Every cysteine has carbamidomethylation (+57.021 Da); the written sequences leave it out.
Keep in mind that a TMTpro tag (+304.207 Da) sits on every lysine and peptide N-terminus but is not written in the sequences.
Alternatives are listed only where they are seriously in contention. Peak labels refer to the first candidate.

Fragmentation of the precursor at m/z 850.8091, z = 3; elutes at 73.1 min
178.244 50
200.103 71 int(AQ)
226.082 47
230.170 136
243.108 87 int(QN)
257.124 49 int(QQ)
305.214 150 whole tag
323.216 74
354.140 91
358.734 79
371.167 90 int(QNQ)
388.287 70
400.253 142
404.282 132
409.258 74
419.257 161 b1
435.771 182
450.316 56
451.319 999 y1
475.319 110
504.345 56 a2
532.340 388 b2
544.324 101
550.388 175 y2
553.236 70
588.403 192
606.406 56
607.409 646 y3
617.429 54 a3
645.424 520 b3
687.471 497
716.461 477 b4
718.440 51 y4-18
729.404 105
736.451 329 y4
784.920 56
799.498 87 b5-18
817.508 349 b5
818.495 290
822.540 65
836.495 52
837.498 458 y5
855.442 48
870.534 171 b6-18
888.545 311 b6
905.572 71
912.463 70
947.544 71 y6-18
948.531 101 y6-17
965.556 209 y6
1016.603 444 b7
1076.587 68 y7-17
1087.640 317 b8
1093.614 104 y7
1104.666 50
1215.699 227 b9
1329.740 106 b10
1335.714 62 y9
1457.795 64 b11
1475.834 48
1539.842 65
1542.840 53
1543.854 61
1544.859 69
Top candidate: NLIATAQAQNQQQTEGVK
Match confidence: firm, 99%
Modifications: only the fixed ones; Formula: C96[13C]14H186N28[15N]4O36; Theoretical neutral mass: 2549.4059 Da; Precursor error: -0.2 ppm; Share of listed intensity explained: 70%

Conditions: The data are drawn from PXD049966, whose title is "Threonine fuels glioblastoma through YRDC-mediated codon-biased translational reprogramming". This one is from Homo sapiens. Sample details: strain: GSC456; material: glioblastoma stem cells; health: glioblastoma; fraction: 04. The peptides result from digestion with trypsin. Instrument = Orbitrap Fusion Lumos; fragmentation = HCD.